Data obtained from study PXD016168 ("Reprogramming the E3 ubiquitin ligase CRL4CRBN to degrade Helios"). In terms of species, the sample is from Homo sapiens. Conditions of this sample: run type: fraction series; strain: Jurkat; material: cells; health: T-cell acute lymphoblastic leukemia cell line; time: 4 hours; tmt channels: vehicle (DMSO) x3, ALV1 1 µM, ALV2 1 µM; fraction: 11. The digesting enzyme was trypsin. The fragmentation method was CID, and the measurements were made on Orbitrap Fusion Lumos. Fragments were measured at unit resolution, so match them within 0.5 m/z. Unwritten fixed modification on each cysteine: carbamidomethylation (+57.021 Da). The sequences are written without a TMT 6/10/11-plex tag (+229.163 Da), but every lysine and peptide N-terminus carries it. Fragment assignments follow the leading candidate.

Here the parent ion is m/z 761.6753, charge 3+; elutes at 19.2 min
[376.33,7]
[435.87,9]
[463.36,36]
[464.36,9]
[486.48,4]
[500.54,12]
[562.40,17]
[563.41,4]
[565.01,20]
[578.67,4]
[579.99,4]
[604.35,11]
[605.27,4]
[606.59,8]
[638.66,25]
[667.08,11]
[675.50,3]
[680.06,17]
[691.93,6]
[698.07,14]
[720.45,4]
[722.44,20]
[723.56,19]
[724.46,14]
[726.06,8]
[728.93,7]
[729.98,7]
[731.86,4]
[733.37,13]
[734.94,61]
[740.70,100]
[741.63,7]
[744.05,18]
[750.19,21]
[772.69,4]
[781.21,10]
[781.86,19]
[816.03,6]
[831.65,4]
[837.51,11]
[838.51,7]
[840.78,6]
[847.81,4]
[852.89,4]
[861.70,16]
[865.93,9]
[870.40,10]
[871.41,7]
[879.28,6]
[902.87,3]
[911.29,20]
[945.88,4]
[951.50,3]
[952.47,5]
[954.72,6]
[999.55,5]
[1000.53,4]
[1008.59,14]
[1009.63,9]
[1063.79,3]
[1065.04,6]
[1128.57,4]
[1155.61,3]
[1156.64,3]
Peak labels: 376.33 = y1 +K, 463.36 = y2 +S, 562.40 = y3 +V, 722.44 = y4 +C, 837.51 = y5 +D, 951.50 = y6 +N, 1008.59 = y7 +G, 1155.61 = y8 +M(ox), 604.35 = b3 +NME, 733.37 = b4 +E, 870.40 = b5 +H, 435.87 = b5(2+), 999.55 = b6 +E, 500.54 = b6(2+), 1128.57 = b7 +E, 565.01 = b7(2+), 638.66 = b8(2+) +M(ox), 667.08 = b9(2+) +G, 781.21 = b11(2+) +ND, 861.70 = b12(2+) +C, 911.29 = b13(2+) +V, 464.36 = y2 isotope, 563.41 = y3 isotope, 605.27 = b3 isotope, 838.51 = y5 isotope, 871.41 = b5 isotope, 1009.63 = y7 isotope
Peptide matches:
  NMEEHEEM(ox)GNDCVSK (0.99)
Calculated mass: 2282.0019 Da
Mass error: +0.9 ppm
Share of listed intensity explained: 43%
Protein match: Centromere protein C (CENPC, Q03188)
Residues whose order the peaks leave open: N1-E3